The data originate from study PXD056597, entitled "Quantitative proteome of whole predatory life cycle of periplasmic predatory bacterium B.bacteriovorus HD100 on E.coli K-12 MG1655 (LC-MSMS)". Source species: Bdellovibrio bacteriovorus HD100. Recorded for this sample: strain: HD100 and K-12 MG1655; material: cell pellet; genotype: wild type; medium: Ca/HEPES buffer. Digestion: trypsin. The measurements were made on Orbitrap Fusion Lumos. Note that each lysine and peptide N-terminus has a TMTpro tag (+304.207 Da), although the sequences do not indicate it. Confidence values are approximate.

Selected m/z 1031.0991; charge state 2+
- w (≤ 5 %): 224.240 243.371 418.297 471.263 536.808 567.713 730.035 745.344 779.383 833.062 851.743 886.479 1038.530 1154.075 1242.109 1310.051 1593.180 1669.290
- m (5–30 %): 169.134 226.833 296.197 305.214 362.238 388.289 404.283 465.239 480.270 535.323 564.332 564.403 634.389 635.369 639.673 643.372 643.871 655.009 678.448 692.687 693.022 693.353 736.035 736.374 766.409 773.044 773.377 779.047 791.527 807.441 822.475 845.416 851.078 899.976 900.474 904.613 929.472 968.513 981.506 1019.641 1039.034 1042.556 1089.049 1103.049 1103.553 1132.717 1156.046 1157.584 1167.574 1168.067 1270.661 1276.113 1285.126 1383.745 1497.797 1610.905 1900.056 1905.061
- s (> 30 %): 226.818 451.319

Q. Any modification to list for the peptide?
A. None.

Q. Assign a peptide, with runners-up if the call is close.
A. GTTAMYLDLINIK (99%)

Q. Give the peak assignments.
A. whole tag (305.214); b1 (362.238); y1 (451.319); b3 (564.332); y2 (564.403); b4 (635.369); y3 (678.448); b5 (766.409); y4 (791.527); y5 (904.613); b6 (929.472); y6 (1019.641); b7 (1042.556); y7 (1132.717); b8 (1157.584); b9 (1270.661); b10 (1383.745); b11 (1497.797)